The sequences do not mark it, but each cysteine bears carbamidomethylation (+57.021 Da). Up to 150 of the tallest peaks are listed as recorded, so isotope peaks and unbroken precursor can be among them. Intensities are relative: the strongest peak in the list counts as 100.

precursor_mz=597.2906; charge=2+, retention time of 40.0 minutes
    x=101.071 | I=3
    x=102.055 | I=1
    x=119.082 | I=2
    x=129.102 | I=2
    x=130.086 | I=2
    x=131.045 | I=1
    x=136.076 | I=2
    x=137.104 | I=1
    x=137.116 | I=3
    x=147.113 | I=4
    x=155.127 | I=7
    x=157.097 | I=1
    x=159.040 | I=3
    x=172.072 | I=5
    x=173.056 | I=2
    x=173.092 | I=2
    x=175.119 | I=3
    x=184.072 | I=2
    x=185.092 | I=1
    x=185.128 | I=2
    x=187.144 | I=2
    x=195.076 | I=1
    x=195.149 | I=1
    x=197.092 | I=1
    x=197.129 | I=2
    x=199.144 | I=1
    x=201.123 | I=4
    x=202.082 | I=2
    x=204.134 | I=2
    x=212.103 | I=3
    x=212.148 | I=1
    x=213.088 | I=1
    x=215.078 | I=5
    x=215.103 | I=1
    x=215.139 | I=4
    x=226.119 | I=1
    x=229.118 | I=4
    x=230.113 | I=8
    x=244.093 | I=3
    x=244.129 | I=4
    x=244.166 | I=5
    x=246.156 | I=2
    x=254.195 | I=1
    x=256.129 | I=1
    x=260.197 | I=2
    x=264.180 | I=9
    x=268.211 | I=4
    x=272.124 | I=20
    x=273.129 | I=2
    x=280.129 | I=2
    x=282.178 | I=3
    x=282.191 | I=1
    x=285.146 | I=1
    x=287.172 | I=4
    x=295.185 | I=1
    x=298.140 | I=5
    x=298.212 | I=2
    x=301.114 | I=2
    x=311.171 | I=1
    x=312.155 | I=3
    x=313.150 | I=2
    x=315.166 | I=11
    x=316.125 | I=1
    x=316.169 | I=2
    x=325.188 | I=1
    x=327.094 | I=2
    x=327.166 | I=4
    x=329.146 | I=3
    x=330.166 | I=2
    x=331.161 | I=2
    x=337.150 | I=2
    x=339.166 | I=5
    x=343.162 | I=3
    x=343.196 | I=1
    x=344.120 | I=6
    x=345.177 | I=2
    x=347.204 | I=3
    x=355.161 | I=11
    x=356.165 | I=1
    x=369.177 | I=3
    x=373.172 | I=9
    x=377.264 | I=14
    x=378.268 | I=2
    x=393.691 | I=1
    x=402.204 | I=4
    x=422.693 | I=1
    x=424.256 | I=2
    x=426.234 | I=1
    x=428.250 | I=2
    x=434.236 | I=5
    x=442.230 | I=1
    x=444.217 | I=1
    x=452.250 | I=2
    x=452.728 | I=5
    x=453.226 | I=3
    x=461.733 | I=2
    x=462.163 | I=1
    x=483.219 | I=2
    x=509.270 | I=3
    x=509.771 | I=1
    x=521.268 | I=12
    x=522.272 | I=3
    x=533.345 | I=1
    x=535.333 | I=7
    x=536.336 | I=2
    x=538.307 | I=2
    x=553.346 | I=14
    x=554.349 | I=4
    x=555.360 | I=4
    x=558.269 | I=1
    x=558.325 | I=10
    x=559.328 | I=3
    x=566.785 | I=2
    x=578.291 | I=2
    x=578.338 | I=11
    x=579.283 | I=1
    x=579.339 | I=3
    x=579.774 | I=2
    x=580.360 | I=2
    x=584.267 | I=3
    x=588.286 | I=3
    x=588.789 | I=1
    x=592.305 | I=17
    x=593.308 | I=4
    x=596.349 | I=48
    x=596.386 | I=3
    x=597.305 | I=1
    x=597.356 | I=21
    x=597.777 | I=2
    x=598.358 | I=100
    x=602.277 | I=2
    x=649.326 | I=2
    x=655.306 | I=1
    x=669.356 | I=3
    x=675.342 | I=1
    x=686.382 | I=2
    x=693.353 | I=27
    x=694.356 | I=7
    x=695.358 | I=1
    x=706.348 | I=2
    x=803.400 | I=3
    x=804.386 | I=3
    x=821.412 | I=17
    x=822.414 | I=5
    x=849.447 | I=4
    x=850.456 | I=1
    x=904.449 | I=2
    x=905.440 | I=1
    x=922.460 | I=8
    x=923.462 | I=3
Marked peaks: y7 at 693.353 | b2 at 272.124 | y8 at 821.412 | y6 at 592.305 | y5 at 521.268 | b3-18 at 355.161 | b3 at 373.172 | int. TQ at 230.113 | y9 at 922.460 | y7 M+1 at 694.356 | y8 M+1 at 822.414 | y9-18(2+) at 452.728 | y4 at 434.236 | y8-18(2+) at 402.204 | int. LT at 215.139 | y6 M+1 at 593.308 | a2 at 244.129 | int. TQ-18 at 212.103 | y8-18 at 803.400 | y9-18(2+) M+1 at 453.226 | y8-17 at 804.386 | y1 at 175.119 | y10-18(2+) at 509.270 | immonium Q at 101.071 | y5 M+1 at 522.272 | y9 M+1 at 923.462 | b1 at 159.040 | parent-18(2+) at 588.286 | b5-18 at 584.267 | y3 at 347.204 | b5 at 602.277 | y2 at 246.156 | b4-18 at 483.219 | int. LT-28 at 187.144 | int. TQT-18 at 313.150 | a3 at 345.177 | y9-18 at 904.449 | b2 M+1 at 273.129 | int. TQT at 331.161 | int. TA at 173.092 | int. LT-18 at 197.129 | y9(2+) at 461.733 | a1 at 131.045 | y10-18(2+) M+1 at 509.771 | y9-17 at 905.440 | int. LTQ-18 at 325.188 | y7 M+2 at 695.358 | b3-18 M+1 at 356.165 | int. LTQ at 343.196 | parent-18(2+) M+1 at 588.789 | b6-18 at 655.306 | y7-18 at 675.342
Rank 1: (carb)-DLTQTASSTAR
How sure: 99%
Could also be: none
Molecular formula: C46H80N16O21
Calculated monoisotopic mass: 1192.5684 Da
Precursor error: -1.5 ppm
Matched intensity: 35%
Species: Homo sapiens
Stretches of unproven order: none

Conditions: The sample was obtained from Homo sapiens. Conditions of this sample: material: cells; strain: 143B.TK- and its rho0 derivative (mixed); method: SILAC labelling, Q Exactive; silac mix: rho0 cells versus parental 143B.TK- cells. Protease used: trypsin. Fragmentation = HCD.